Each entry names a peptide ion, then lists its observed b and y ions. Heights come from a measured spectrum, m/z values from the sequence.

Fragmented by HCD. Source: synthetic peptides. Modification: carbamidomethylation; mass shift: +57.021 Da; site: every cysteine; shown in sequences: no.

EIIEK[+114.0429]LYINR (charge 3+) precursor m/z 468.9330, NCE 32
<pre>
175.119(16%) = y1
243.134(22%) = b2
289.162(25%) = y2
402.246(67%) = y3
460.769(7%) = y6^2
525.291(69%) = y7^2
565.309(100%) = y4
678.393(43%) = y5
920.531(10%) = y6
1049.574(5%) = y7
</pre>

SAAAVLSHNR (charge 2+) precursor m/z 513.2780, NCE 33
<pre>
159.076(43%) = b2
175.119(25%) = y1
230.114(63%) = b3
289.162(12%) = y2
301.151(48%) = b4
313.672(6%) = y5^2
363.206(7%) = y6^2
398.725(12%) = y7^2
400.219(14%) = b5
426.221(14%) = y3
434.243(18%) = y8^2
513.253(84%) = y4
626.337(100%) = y5
725.405(61%) = y6
796.442(40%) = y7
867.480(29%) = y8
</pre>

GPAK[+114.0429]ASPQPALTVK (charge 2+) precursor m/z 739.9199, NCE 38
<pre>
147.113(31%) = y1
155.081(38%) = b2
226.119(68%) = b3
246.181(17%) = y2
347.229(28%) = y3
426.222(6%) = b8^2
460.313(19%) = y4
468.257(27%) = b4
474.749(5%) = b9^2
510.267(4%) = b10^2
531.350(2%) = y5
539.294(15%) = b5
626.326(23%) = b6
628.403(100%) = y6
723.378(3%) = b7
756.461(3%) = y7
851.437(21%) = b8
853.514(46%) = y8
940.546(38%) = y9
1011.583(34%) = y10
1019.527(6%) = b10
1253.721(5%) = y11
1324.758(5%) = y12
</pre>

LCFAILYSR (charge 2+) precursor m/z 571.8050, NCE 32
<pre>
175.119(4%) = y1
262.151(3%) = y2
274.122(30%) = b2
421.190(7%) = b3
425.214(12%) = y3
492.228(7%) = b4
515.263(2%) = y8^2
538.298(27%) = y4
605.312(1%) = b5
651.382(27%) = y5
722.420(41%) = y6
869.488(100%) = y7
1029.519(13%) = y8
</pre>